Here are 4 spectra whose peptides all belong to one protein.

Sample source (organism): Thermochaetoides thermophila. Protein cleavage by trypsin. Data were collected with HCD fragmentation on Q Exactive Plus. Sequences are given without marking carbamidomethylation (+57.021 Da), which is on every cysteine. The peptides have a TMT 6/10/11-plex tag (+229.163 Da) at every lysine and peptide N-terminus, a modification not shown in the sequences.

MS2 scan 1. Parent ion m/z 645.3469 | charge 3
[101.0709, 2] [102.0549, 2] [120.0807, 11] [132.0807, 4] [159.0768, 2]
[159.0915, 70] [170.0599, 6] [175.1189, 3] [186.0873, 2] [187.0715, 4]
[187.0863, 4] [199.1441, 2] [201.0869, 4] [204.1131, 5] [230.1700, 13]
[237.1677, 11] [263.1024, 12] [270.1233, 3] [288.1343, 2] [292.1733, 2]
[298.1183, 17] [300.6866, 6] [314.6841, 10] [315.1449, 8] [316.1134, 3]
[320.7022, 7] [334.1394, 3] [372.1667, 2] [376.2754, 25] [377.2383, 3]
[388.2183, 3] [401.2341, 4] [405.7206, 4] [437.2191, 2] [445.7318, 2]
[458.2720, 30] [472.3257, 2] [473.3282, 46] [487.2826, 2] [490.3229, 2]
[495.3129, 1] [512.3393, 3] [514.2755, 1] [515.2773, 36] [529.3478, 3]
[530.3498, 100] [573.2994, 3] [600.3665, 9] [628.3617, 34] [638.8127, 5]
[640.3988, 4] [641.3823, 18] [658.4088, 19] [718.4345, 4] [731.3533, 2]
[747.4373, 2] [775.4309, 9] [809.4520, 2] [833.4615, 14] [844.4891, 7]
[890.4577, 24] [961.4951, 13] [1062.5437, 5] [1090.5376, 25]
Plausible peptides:
1) GNNIFDAEWQGPK [probable]
Explained peaks: y3 (530.35) | Imm-W (159.09) | y2 (473.33) | b3 (515.28) | b4 (628.36) | b8 (1090.54) | y1 (376.28) | b6 (890.46) | y4 (658.41) | y4-NH3 (641.38) | tag ion (230.17) | b7 (961.50) | internal FD (263.10) | Imm-F (120.08) | y2²⁺ (237.17) | b5 (775.43) | a4 (600.37) | internal WQ (315.14) | y5 (844.49) | a8 (1062.54) | y4-H2O (640.40) | internal AE (201.09) | b2 (401.23) | internal DA (187.07) | internal FDA (334.14) | y3-H2O (512.34) | internal DAE (316.11) | internal QG (186.09) | a3 (487.28) | Imm-E (102.05) | internal DA-CO (159.08) | internal WQG (372.17) | a5 (747.44) | Imm-Q (101.07) | y7-NH3²⁺ (514.28)
Further peaks fit a co-eluting peptide: FLLDDPVSR (2+), giving y1 (175.12) | y4 (458.27) | b2 (490.32) | y5 (573.30) | b4 (718.43) | b5 (833.46)

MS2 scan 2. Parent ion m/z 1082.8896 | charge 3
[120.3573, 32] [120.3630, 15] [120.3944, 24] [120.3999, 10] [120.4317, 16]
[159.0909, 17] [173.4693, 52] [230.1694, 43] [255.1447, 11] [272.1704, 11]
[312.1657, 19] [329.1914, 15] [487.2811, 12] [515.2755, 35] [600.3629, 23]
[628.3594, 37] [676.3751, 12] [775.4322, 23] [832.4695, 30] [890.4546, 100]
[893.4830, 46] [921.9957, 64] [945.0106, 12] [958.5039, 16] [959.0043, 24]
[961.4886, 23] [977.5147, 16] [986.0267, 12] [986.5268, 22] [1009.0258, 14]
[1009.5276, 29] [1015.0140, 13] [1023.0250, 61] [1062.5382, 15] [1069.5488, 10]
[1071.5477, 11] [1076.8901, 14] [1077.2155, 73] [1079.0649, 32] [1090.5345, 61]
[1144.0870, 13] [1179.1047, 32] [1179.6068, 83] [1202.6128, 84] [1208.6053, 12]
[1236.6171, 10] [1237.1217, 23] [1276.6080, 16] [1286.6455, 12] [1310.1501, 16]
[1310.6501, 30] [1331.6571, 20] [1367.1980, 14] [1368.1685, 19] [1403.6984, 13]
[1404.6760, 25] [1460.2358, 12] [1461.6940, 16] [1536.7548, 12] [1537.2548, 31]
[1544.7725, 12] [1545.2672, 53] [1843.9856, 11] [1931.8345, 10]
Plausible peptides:
1) GNNIFDAEWQGPKEPSGEGVYALGPR [confident]
Explained peaks: b6 (890.45) | y12 (1202.61) | y20²⁺ 13C (1179.61) | parent-NH3³⁺ (1077.22) | y16²⁺ (922.00) | b14²⁺ (1023.03) | b8 (1090.53) | y15²⁺ (893.48) | tag ion (230.17) | b4 (628.36) | b3 (515.28) | y20²⁺ (1179.10) | y18²⁺ (1079.06) | y8 (832.47) | y22²⁺ 13C (1310.65) | b10 (1404.68) | b13²⁺ 13C (959.00) | b19²⁺ 13C (1237.12) | b5 (775.43) | b7 (961.49) | a4 (600.36) | y17²⁺ 13C (986.53) | y13 (1331.66) | y3-NH3 (312.17) | Imm-W (159.09) | y22²⁺ (1310.15) | b11 (1461.69) | b13²⁺ (958.50) | b9 (1276.61) | y17-NH3²⁺ (977.51) | b15-H2O²⁺ (1062.54) | y3 (329.19) | parent-H2O³⁺ (1076.89) | y17²⁺ (986.03) | y6 (676.38) | a3 (487.28) | y2 (272.17) | b15²⁺ (1071.55) | y2-NH3 (255.14) | b19²⁺ (1236.62)

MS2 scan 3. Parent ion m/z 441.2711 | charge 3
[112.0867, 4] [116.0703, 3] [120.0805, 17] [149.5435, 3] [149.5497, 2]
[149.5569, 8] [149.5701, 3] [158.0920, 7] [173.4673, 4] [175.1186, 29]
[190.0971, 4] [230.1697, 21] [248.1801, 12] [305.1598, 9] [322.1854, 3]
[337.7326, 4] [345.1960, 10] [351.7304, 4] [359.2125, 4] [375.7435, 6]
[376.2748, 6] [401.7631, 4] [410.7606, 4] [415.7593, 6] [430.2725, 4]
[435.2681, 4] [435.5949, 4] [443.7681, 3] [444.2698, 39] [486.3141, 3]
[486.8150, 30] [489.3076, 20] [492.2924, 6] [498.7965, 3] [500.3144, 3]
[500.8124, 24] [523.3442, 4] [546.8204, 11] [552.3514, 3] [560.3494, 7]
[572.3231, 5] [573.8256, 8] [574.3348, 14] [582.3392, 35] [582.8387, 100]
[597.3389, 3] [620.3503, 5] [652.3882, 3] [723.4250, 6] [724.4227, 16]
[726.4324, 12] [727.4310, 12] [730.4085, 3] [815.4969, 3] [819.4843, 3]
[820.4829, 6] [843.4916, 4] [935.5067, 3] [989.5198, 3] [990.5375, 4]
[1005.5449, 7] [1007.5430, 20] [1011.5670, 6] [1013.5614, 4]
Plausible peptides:
1) DKQGIFR [confident]
Explained peaks: b4²⁺ (444.27) | y1 (175.12) | b5²⁺ (500.81) | tag ion (230.17) | y6²⁺ (489.31) | Imm-F (120.08) | b1 (345.20) | y2-NH3 (305.16) | y1-NH3 (158.09) | y4 (492.29) | b3²⁺ (415.76) | y5 (620.35) | parent-NH3³⁺ (435.59) | b2²⁺ (351.73) | y3 (435.27) | Imm-R-NH3 (112.09) | y2 (322.19)

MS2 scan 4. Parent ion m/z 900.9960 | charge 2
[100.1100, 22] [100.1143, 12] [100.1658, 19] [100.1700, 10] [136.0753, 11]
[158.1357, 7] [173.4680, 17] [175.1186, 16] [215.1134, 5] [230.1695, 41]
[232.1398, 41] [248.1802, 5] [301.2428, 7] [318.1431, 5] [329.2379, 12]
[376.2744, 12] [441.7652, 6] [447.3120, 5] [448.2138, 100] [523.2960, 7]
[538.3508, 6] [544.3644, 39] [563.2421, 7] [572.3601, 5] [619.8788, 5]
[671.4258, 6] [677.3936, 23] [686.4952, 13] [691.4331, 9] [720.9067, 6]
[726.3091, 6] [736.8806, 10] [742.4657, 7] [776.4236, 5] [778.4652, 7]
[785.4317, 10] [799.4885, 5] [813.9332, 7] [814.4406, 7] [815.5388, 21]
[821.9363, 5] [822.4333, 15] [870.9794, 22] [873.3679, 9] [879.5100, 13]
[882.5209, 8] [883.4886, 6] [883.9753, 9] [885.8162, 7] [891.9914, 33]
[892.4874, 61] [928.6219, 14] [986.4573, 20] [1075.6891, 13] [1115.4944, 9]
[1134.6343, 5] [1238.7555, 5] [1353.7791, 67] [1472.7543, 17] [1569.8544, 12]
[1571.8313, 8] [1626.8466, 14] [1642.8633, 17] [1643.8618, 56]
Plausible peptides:
1) VKEIFYDSEGR [confident]
Explained peaks: y4 (448.21) | b7 (1353.78) | parent-NH3²⁺ (892.49) | y2 (232.14) | tag ion (230.17) | parent-H2O²⁺ (891.99) | b7²⁺ (677.39) | b3 (815.54) | y8 (986.46) | y10 (1472.75) | y1 (175.12) | b4 (928.62) | b2 (686.50) | b5 (1075.69) | b9 (1569.85) | b1 (329.24) | Imm-Y (136.08) | b9²⁺ (785.43) | y10²⁺ (736.88) | y7 (873.37) | y9 (1115.49) | b10²⁺ 13C (814.44) | a1 (301.24) | y5 (563.24) | b10²⁺ (813.93) | y6 (726.31) | b8²⁺ (720.91) | b5²⁺ (538.35) | b9-H2O²⁺ (776.42) | b6 (1238.76) | b6²⁺ (619.88) | y2-NH3 (215.11)

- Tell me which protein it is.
  Xylosidase-like protein (CTHT_0011440, G0S0W1, Chaetomium thermophilum).

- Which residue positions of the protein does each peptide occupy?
  DKQGIFR (101-107), GNNIFDAEWQGPK (163-175), GNNIFDAEWQGPKEPSGEGVYALGPR (163-188), VKEIFYDSEGR (310-320).

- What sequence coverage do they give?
  A total of 44 of 327 residues (13%).